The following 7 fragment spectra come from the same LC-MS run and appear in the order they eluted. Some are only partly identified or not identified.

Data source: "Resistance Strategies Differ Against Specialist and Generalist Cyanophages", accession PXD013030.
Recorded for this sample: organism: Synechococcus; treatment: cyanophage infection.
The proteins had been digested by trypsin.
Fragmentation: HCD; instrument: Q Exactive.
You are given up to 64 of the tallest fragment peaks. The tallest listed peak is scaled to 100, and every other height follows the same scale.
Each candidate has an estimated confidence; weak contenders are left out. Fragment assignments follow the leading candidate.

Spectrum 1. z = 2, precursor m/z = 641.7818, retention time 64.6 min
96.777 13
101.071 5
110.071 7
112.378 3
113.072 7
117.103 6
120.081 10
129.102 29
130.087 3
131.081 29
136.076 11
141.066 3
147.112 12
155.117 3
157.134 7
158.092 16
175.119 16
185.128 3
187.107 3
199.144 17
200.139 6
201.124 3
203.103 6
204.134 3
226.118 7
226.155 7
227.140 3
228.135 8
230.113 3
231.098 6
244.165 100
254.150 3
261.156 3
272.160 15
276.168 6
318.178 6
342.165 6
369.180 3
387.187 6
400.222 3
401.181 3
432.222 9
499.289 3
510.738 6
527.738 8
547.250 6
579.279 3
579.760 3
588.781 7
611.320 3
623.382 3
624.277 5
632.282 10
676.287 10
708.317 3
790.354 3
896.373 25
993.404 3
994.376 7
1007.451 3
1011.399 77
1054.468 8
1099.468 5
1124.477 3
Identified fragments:
y1 147.112
y2 261.156
y3 318.178
y4 432.222
y5 547.250
y6 676.287
y8 896.373
y9 1011.399
y10 1124.477
b2 272.160
b3 387.187
y1-H2O 129.102
y1-NH3 130.087
y9-H2O 993.404
y9-NH3 994.376
b2-H2O 254.150
b3-H2O 369.180
a1 131.081
a2 244.165
immonium Y 136.076
Proposed sequence: [Carbamidomethyl]-TIDGYEDNGNK
ID confidence: 55%
Not ruled out: none close

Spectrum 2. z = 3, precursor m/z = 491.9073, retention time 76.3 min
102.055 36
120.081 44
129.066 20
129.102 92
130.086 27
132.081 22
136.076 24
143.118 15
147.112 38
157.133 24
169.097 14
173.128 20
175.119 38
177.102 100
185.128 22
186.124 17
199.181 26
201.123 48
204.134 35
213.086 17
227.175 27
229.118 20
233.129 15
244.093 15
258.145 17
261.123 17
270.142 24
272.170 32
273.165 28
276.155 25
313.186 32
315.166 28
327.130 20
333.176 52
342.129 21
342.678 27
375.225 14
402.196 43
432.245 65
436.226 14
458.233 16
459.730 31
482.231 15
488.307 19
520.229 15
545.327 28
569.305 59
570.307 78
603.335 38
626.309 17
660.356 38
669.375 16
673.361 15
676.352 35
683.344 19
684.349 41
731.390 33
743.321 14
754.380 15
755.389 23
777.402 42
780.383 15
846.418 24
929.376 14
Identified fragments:
y1 147.112
y2 276.155
y3 375.225
y4 488.307
y5 603.335
y7 731.390
y8 846.418
b3 402.196
b6 743.321
y1-H2O 129.102
y1-NH3 130.086
y2-H2O 258.145
b2-NH3 270.142
immonium E 102.055
Proposed sequence: [Carbamidomethyl]-TKDPEDGADLVEK
ID confidence: 50%
Not ruled out: TK[Carbamidomethyl]DPEDGADLVEK (confidence 20%)
Positional isomers that this scan does not fully resolve.

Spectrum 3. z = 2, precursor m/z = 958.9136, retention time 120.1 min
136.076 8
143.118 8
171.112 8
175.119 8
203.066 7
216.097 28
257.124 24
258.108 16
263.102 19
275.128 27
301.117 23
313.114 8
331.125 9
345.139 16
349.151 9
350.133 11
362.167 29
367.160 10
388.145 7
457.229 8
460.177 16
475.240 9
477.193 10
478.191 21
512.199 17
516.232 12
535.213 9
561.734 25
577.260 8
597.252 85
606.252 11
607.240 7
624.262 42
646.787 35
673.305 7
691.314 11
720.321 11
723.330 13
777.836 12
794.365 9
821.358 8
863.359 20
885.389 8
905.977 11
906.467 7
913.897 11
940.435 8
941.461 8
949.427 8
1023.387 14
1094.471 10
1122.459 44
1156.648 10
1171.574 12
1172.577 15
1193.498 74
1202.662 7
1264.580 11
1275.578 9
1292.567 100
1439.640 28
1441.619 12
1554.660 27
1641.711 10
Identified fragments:
y4 362.167
y5 477.193
y6 624.262
y7 723.330
y8 794.365
b2 275.128
b4 475.240
b6 691.314
b8 863.359
b9 1023.387
b9(2+) 512.199
b10 1122.459
b10(2+) 561.734
b11 1193.498
b11(2+) 597.252
b12 1292.567
b12(2+) 646.787
b13 1439.640
b13(2+) 720.321
b14 1554.660
b14(2+) 777.836
b15 1641.711
b15(2+) 821.358
b16(2+) 885.389
b17(2+) 913.897
y3-H2O 257.124
y3-NH3 258.108
y4-NH3 345.139
y6-H2O 606.252
y6-NH3 607.240
b4-H2O 457.229
b6-H2O 673.305
a10 1094.471
a12 1264.580
int(VA-CO) 143.118
int(VA) 171.112
int(DS) 203.066
int(SQ) 216.097
int(FD) 263.102
int(DSQ-H2O) 313.114
int(DSQ) 331.125
int(FDS) 350.133
int(DSQG) 388.145
int(FDSQ) 478.191
Proposed sequence: HHSISEGDC[Carbamidomethyl]VAVFDSQGA selected as M+1
ID confidence: 95%
Not ruled out: none close
Calculated mass: 1914.8166 Da | Backbone bonds with an ion: 13 of 17 | Order not fixed by the main ion series: S3-I4, S5-E6, G7-D8

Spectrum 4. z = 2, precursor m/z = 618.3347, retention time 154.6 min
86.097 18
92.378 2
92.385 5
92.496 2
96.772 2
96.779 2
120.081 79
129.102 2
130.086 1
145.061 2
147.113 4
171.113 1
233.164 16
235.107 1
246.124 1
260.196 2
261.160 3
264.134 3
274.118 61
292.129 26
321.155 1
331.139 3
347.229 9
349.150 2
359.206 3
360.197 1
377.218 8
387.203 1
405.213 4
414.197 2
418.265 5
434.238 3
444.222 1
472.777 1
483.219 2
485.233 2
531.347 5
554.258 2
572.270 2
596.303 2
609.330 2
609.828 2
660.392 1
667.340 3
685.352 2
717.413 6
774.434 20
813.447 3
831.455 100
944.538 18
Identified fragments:
y1 147.113
y2 260.196
y3 347.229
y4 418.265
y5 531.347
y6 660.392
y7 717.413
y7(2+) 359.206
y8 774.434
y9 831.455
y10 944.538
y10(2+) 472.777
b2 145.061
b3 292.129
b4 405.213
y1-H2O 129.102
y1-NH3 130.086
y9-H2O 813.447
b3-H2O 274.118
b4-H2O 387.203
b5-H2O 444.222
a3 264.134
a4 377.218
parent-H2O(2+) 609.330
int(IG) 171.113
int(FI-CO) 233.164
int(SF) 235.107
int(FI) 261.160
immonium L/I 86.097
immonium F 120.081
parent-H2O(2+)+i 609.828
Proposed sequence: GSFIGGGELASLK
ID confidence: 99%
Not ruled out: none close
Calculated mass: 1234.6558 Da | Backbone bonds with an ion: 11 of 12 | Peptide ends: one end was not made by the enzyme | Order not fixed by the main ion series: G1-S2

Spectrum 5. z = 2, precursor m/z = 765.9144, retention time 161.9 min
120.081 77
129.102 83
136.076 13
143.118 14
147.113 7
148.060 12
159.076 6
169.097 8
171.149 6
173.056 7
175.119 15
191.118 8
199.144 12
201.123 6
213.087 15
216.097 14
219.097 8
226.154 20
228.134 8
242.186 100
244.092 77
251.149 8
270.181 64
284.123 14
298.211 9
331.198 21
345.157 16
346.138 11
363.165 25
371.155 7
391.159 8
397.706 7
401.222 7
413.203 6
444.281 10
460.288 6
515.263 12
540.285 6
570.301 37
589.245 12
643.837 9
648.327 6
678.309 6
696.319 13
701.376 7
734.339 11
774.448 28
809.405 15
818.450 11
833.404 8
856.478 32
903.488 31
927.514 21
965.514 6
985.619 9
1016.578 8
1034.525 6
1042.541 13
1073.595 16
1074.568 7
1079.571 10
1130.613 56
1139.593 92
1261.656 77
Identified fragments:
y1 175.119
y4 460.288
y8 774.448
y9 903.488
y10 1016.578
y11 1073.595
y12 1130.613
y13 1261.656
b2 270.181
b3 401.222
b5 515.263
a1 129.102
a2 242.186
int(GSA) 216.097
int(GGL) 228.134
Proposed sequence: [Carbamidomethyl]-VLMGGLEGSAVTAIR
ID confidence: 35%
Not ruled out: none close

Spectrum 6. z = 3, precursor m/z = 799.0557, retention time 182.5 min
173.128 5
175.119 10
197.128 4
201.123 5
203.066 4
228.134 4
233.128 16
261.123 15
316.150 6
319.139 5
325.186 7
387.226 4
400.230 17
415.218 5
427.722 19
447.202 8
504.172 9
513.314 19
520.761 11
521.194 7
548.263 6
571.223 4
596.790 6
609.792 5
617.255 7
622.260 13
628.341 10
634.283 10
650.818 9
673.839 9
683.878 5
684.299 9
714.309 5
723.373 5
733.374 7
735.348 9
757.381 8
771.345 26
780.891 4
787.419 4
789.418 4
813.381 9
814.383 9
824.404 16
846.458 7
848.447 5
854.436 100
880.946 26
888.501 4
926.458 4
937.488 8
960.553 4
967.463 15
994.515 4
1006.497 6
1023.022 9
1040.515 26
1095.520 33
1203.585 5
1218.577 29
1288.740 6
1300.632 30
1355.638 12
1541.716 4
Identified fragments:
y1 175.119
y5 622.260
y6 735.348
y9 1006.497
y11 1218.577
y11(2+) 609.792
y12(2+) 673.839
y13(2+) 723.373
y14(2+) 780.891
y15(2+) 824.404
y16(2+) 880.946
y18(2+) 994.515
y19(2+) 1023.022
b2 203.066
b5 521.194
b6 634.283
b18(2+) 937.488
b5-NH3 504.172
b6-NH3 617.255
int(ISD) 316.150
int(FGN) 319.139
int(ISDV) 415.218
Proposed sequence: SDFGNIISDVKPDGTLITAC[Carbamidomethyl]DR selected as M+1
ID confidence: 99%
Not ruled out: none close
Calculated mass: 2393.1533 Da | Backbone bonds with an ion: 15 of 21 | Order not fixed by the main ion series: S1-D2, P12-D13, G14-L16, A19-D21

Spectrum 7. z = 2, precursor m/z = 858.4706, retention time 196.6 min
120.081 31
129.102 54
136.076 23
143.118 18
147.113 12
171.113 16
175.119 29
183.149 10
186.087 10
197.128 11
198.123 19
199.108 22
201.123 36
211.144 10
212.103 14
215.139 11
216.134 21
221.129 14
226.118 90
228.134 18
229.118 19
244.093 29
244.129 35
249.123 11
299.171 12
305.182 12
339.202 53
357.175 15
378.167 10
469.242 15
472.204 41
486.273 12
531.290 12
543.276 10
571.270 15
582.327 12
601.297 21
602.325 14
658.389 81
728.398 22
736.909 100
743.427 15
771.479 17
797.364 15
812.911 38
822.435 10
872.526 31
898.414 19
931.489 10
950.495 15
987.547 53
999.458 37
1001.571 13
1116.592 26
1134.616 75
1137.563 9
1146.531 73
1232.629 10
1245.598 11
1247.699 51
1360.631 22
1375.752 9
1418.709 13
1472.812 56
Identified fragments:
y1 175.119
y6 658.389
y7 771.479
y8 872.526
y9 987.547
y10 1134.616
y11 1247.699
y12 1375.752
y13 1472.812
y13(2+) 736.909
b2 244.129
b4 469.242
b5 582.327
y13-NH3(2+) 728.398
b2-H2O 226.118
a1 129.102
a2 216.134
int(LP-CO) 183.149
int(TL-H2O) 197.128
int(LS) 201.123
int(LP) 211.144
int(TL) 215.139
int(PQL) 339.202
int(PQLF) 486.273
int(PQLFD) 601.297
immonium F 120.081
Proposed sequence: [Carbamidomethyl]-VSPQLFDTLPLSSVR
ID confidence: 70%
Not ruled out: none close